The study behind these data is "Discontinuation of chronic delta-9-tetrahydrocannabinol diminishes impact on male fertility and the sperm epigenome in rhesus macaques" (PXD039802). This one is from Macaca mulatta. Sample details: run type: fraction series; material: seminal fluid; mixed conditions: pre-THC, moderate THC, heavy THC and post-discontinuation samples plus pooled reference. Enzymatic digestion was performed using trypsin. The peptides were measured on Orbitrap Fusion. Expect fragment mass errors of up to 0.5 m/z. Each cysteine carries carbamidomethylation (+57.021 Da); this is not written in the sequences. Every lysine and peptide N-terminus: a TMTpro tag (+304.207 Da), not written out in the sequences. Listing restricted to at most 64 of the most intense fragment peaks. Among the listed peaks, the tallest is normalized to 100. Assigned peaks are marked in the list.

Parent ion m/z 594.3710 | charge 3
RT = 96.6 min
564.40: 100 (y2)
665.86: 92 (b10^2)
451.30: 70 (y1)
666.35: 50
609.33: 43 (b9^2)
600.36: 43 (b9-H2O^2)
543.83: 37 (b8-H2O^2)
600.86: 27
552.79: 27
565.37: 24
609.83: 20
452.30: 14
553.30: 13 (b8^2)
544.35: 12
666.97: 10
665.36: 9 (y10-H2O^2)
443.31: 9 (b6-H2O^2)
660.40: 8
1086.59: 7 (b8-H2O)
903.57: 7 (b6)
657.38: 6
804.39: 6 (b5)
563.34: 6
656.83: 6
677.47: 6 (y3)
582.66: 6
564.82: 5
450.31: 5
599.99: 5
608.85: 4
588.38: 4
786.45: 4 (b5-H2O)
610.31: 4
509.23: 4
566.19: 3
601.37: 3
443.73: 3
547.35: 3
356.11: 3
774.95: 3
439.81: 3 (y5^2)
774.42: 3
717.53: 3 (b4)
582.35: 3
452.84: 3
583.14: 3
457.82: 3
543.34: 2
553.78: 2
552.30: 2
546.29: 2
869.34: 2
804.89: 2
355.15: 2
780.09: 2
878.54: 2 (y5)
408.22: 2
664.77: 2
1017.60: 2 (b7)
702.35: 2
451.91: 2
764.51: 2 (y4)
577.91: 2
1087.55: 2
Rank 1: ELLGSVNSLLK
Conf.: very high, 99%
Modifications: only the fixed ones
Monoisotopic mass: 1780.0955 Da
Precursor mass error: -2.4 ppm
Intensity explained: 59%